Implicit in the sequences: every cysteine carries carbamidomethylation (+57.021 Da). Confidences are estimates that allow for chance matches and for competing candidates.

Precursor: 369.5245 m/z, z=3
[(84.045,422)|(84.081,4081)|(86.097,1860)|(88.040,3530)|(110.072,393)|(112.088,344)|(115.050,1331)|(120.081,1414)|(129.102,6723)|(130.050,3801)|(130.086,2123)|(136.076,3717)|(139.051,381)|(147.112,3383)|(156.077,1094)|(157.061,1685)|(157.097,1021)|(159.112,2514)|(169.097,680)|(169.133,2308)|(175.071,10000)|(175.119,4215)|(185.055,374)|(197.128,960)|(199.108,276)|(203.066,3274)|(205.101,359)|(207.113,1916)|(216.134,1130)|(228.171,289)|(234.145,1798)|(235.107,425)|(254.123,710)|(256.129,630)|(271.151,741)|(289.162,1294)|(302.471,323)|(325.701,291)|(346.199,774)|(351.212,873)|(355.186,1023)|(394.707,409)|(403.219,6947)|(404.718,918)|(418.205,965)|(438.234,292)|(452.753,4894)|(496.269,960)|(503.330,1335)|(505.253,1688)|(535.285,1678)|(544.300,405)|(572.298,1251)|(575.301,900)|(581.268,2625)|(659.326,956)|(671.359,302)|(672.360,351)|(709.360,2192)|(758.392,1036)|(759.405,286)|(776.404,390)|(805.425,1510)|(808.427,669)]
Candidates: {"DSVNRPGFSK": "99%"}
Modifications: none | Monoisotopic mass: 1105.5516 Da | Cleavages seen: 8 of 9 | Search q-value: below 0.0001 | Protein's organism: Nasonia vitripennis | Precursor neutral mass: 1105.552 Da
Fragment matches: 84.081 -> K-17 immonium | 88.040 -> a1 | 112.088 -> R-17 immonium | 120.081 -> F immonium | 129.102 -> y1-18 | 130.086 -> y1-17 | 147.112 -> y1 | 175.071 -> a2 | 185.055 -> b2-18 | 203.066 -> b2 | 207.113 -> int. FS-28 | 216.134 -> y2-18 | 234.145 -> y2 | 235.107 -> int. FS | 271.151 -> int. NR | 346.199 -> y6^2+ | 394.707 -> y7-17^2+ | 403.219 -> y7^2+ | 438.234 -> y4 | 452.753 -> y8^2+ | 496.269 -> y9^2+ | 535.285 -> y5 | 805.425 -> y7

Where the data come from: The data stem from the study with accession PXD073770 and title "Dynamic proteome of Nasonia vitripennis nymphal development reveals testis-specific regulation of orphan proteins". Biological source: Nasonia vitripennis. Digestion: trypsin. The mass spectrometer used for acquisition was Q Exactive HF.